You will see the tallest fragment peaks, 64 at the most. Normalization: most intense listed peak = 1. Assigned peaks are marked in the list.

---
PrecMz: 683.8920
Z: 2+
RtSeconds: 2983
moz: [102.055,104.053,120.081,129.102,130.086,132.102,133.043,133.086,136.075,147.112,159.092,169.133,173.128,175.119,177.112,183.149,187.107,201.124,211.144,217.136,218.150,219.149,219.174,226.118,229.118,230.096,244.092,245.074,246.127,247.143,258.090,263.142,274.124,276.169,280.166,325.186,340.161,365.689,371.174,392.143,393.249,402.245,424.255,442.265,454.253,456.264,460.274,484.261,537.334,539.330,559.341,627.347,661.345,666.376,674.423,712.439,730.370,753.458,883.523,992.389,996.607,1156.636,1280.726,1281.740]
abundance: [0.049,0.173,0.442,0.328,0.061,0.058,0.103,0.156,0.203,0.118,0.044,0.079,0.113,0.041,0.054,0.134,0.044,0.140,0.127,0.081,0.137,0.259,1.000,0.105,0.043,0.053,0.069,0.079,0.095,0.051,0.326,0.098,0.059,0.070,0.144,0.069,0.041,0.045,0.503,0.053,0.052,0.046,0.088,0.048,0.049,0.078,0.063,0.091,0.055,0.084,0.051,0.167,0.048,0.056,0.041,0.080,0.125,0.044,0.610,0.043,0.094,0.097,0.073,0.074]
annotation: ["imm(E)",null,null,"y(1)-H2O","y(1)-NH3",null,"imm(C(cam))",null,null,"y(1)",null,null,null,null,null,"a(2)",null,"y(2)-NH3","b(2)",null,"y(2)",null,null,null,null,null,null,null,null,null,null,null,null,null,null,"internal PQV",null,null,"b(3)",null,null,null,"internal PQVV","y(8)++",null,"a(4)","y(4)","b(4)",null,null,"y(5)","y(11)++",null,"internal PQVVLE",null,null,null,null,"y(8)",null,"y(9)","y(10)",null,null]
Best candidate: LPC(cam)IPQVVLEAK - 0.99
Modified residues: carbamidomethylation on C3; Elemental formula: C62H107N15O17S; Calculated monoisotopic mass: 1365.7690 Da; Precursor error: +0.3 ppm; Neutral mass: 1365.769 Da; Order not fixed by the main ion series: P5-V7, L9-E10

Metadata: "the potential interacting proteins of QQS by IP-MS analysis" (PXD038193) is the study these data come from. Taxonomy: Arabidopsis thaliana. Experimental condition: material: anthers; time: flower stage 12-15; genotype: QQS overexpression (35S:QQS-GFP); extract: anti-GFP immunoprecipitation. The protein sample was treated with trypsin for digestion. Recorded with HCD fragmentation (instrument: LTQ).